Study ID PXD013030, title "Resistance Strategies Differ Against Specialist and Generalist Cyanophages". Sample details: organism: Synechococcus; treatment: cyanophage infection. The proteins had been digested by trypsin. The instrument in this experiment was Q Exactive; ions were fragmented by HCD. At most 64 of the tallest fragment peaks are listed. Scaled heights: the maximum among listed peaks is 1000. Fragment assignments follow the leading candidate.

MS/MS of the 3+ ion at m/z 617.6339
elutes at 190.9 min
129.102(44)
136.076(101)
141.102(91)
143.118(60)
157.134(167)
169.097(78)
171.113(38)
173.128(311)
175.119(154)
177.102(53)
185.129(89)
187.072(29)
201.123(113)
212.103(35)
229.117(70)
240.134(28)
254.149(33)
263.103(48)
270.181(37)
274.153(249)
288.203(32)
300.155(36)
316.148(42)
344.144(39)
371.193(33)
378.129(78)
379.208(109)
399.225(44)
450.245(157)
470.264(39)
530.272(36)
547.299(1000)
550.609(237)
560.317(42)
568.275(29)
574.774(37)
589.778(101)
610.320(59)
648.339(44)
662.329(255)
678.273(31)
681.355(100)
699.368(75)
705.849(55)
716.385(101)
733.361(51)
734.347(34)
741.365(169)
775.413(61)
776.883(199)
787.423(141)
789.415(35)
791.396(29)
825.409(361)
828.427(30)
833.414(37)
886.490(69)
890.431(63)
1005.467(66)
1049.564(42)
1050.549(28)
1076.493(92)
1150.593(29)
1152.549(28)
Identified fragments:
ion	m/z
y1+ +R	175.119
y3+ +GF	379.208
y4+ +A	450.245
y5+ +P	547.299
y5++	274.153
y6+ +D	662.329
y7+ +L	775.413
y8+ +D	890.431
y9+ +D	1005.467
y10+ +F	1152.549
b3+ +VGI	270.181
b4+ +E	399.225
b5+ +A	470.264
b8+ +GTA	699.368
b11+ +FDD	1076.493
y5-NH3+	530.272
b7-H2O+	610.320
b8-H2O+	681.355
b9-H2O+	828.427
a2+	129.102
internal PA-CO	141.102
internal GI-CO	143.118
internal PA	169.097
internal GI	171.113
internal DL-CO	201.123
internal DL	229.117
internal FD	263.103
internal GIE	300.155
internal DDL	344.144
internal GIEA	371.193
internal FDD	378.129
Match: VGIEAGTAFDDLDPAGFR
Assignment confidence: 0.99
PTMs: none | Precursor mass error: -2.6 ppm | Measured neutral mass: 1849.880 Da